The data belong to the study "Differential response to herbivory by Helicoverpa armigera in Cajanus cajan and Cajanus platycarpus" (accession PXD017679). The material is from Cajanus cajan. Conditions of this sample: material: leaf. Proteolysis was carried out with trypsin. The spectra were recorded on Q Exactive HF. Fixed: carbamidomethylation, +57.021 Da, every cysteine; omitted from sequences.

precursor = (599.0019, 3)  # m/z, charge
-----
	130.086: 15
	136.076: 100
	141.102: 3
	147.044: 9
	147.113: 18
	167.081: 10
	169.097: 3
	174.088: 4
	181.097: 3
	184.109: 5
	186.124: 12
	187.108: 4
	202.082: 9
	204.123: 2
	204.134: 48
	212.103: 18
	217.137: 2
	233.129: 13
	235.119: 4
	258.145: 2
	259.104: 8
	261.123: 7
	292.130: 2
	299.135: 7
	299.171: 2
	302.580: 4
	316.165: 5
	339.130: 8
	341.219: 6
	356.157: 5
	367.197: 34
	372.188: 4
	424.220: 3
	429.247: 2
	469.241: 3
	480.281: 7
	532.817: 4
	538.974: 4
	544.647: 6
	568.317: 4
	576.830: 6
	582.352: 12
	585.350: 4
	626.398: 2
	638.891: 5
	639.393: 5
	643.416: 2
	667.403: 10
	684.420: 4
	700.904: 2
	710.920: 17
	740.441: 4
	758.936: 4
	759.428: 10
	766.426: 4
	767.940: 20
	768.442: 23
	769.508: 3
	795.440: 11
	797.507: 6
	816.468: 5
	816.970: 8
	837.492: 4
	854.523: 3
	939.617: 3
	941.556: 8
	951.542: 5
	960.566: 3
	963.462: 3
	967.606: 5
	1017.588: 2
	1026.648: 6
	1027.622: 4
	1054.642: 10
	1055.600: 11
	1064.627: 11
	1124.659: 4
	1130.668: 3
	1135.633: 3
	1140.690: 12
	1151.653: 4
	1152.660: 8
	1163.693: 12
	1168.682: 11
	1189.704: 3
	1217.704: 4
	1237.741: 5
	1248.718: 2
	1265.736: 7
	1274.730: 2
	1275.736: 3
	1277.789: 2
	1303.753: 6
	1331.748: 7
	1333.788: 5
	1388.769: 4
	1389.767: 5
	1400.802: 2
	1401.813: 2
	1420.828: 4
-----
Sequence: YPNSGIVLR[Methyl]PGFIYGK
Confidence: unlikely
Neutral mass: 1793.984 Da
Annotation:
147.113 → y(1)+ +K
204.134 → y(2)+ +G
367.197 → y(3)+ +Y
480.281 → y(4)+ +I
951.542 → y(8)+
1064.627 → y(9)+ +L
532.817 → y(9)++
1163.693 → y(10)+ +V
582.352 → y(10)++
638.891 → y(11)++ +I
1333.788 → y(12)+ +G
667.403 → y(12)++
1420.828 → y(13)+ +S
710.920 → y(13)++
767.940 → y(14)++ +N
816.468 → y(15)++ +P
544.647 → y(15)+++
261.123 → b(2)+ +YP
130.086 → y(1)-NH3+
186.124 → y(2)-H2O+
187.108 → y(2)-NH3+
758.936 → y(14)-H2O++
759.428 → y(14)-NH3++
233.129 → a(2)+
174.088 → internal NS-CO
184.109 → internal PN-CO
202.082 → internal NS
212.103 → internal PN
258.145 → internal SGI
259.104 → internal NSG
299.135 → internal PNS
356.157 → internal PNSG
372.188 → internal NSGI
424.220 → internal FIY
469.241 → internal PNSGI
136.076 → Y immonium
639.393 → y(11)++ isotope
768.442 → y(14)++ isotope
816.970 → y(15)++ isotope